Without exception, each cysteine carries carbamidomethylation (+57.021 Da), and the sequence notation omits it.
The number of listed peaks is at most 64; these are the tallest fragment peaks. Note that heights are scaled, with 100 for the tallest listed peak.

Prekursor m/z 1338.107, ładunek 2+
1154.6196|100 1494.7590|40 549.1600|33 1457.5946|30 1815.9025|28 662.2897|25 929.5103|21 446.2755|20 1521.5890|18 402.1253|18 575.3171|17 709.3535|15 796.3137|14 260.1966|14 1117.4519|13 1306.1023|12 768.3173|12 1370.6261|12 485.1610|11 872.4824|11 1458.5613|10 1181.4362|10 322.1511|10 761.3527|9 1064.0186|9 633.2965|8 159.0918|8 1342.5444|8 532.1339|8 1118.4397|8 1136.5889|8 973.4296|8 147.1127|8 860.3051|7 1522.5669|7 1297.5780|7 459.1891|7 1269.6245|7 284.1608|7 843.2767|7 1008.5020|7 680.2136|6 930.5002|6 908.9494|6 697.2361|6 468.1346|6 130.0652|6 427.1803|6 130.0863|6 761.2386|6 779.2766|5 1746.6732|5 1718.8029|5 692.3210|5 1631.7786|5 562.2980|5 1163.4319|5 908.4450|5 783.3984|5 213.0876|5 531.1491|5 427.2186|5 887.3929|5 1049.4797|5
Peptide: DDGNM[Oxidation]PDVPSHPQDPQGPSLEWLK
ID confidence: near certain
PTMs: oxidation on M5 | Source protein: NADH dehydrogenase [ubiquinone] 1 alpha subcomplex subunit 3 (NDUFA3, O95167) | Protein positions: 59-82 | Protein's organism: Homo sapiens | Measured neutral mass: 2674.199 Da
Fragment assignments:
y1: 147.1127
y2: 260.1966
y3: 446.2755
y4: 575.3171
y7: 872.4824
y8: 929.5103
y10: 1154.6196
y13: 1494.7590
y16: 1815.9025
y16 2+: 908.4450
y19 2+: 1064.0186
b4: 402.1253
b5: 549.1600
b7: 761.2386
b8: 860.3051
b14: 1521.5890
y1-NH3: 130.0863
b5-CH4SO: 485.1610
b5-H2O: 531.1491
b5-NH3: 532.1339
b7-CH4SO: 697.2361
b8-CH4SO: 796.3137
b8-NH3: 843.2767
b11-CH4SO: 1117.4519
b11-H2O: 1163.4319
b14-CH4SO: 1457.5946
precursor-CH4SO 2+: 1306.1023
int(PD): 213.0876
int(VPS): 284.1608
int(PSH): 322.1511
int(PSLE): 427.2186
int(M[Oxidation]PDV): 459.1891
int(PDVPSH): 633.2965
int(PSHPQD): 662.2897
immonium W: 159.0918
y16 2+ isotope: 908.9494

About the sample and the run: The sample was obtained from Homo sapiens. Recorded for this sample: clinical group: histologically normal; time: adult; material: retina; extract: basic reversed-phase peptide fractionation; method: basic reversed-phase fractionation, LTQ Orbitrap Elite; fraction: 10. The protein sample was treated with trypsin for digestion. Peptides were fragmented with HCD.